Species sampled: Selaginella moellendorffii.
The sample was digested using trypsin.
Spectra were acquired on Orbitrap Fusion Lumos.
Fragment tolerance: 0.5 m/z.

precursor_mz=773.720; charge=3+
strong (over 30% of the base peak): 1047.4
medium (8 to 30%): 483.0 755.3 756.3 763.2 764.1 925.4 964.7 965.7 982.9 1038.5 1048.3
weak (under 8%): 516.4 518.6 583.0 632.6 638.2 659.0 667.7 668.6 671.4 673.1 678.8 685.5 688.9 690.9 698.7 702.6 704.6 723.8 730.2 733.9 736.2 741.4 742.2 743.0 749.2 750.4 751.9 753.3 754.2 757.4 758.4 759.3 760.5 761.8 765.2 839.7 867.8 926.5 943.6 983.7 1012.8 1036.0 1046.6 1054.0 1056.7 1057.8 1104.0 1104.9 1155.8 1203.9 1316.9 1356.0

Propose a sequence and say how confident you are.
- LLEDDDLELVEAPPVSTGGHGR [99%]

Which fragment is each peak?
| m/z | ion |
|---|---|
| 483.0 | y10 2+ |
| 518.6 | y11 2+ |
| 583.0 | y12 2+ |
| 632.6 | y13 2+ |
| 671.4 | y7 |
| 925.4 | y18 2+ |
| 943.6 | b8 |
| 964.7 | y10 |
| 965.7 | y10 isotope |
| 982.9 | y19 2+ |
| 1047.4 | y20 2+ |
| 1056.7 | b9 |
| 1057.8 | b9 isotope |
| 1155.8 | b10 |

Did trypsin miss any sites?
None were missed.